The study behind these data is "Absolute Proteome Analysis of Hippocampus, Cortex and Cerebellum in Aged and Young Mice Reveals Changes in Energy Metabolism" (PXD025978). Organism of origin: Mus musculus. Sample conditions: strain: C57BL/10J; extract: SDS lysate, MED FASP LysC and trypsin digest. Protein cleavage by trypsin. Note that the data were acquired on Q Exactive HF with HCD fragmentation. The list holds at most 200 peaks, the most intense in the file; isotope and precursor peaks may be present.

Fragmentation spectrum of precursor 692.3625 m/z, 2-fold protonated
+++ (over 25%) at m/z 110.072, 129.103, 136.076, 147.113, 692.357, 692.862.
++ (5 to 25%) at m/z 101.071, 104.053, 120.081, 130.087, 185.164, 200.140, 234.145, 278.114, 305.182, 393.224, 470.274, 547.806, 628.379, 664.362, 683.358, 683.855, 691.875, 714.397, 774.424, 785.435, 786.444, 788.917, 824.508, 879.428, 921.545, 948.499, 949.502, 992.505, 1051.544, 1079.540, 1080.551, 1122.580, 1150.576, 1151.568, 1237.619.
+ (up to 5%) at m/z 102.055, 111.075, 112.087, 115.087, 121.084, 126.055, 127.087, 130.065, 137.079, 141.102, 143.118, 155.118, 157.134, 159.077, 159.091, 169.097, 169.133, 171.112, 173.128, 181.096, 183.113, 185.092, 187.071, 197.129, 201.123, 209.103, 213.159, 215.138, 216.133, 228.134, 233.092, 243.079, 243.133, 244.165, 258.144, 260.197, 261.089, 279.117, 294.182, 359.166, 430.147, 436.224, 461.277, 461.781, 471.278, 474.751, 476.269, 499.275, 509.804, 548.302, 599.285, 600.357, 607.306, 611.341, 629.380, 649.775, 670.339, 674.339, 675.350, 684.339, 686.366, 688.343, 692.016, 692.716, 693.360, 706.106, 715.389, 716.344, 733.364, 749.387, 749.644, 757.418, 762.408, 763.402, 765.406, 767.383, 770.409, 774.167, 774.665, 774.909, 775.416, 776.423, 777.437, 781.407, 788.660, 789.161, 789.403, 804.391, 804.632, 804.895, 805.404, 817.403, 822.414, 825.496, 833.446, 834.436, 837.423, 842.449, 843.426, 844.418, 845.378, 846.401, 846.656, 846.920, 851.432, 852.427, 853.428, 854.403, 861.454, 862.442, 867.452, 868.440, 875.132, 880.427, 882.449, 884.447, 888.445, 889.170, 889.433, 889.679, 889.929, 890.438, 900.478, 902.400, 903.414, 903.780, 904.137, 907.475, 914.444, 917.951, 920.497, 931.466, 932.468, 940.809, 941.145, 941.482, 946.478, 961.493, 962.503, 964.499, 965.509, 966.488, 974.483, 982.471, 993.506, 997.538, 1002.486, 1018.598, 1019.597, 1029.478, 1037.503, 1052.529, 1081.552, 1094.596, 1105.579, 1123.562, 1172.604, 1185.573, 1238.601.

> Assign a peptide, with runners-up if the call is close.
RVVDLMAYMASK
Certainty: 0.99

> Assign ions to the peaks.
104.053: imm. M; 112.087: imm. R-NH3; 129.103: y1-H2O; 130.087: y1-NH3; 136.076: imm. Y; 137.079: imm. Y isotope; 147.113: y1; 216.133: y2-H2O; 234.145: y2; 305.182: y3; 393.224: b7++; 436.224: y4; 470.274: b4; 471.278: b4 isotope; 474.751: b8++; 599.285: y5; 683.358: prec-H2O++; 683.855: prec-H2O++ isotope; 692.357: prec++; 692.862: prec++ isotope; 693.360: prec++ 2nd isotope; 714.397: b6; 785.435: b7; 786.444: b7 isotope; 914.444: y8; 931.466: b8-NH3; 932.468: b8-NH3 isotope; 948.499: b8; 949.502: b8 isotope; 1029.478: y9; 1051.544: a9; 1079.540: b9; 1080.551: b9 isotope; 1081.552: b9 2nd isotope; 1122.580: a10; 1150.576: b10; 1237.619: b11

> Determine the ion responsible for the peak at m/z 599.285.
Peak at m/z 599.285, assigned y5: the last 5 residues (YMASK), charge 1+.

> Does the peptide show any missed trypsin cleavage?
1, namely after R1.

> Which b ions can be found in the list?
b4, b6, b7, b8, b9, b10 and b11.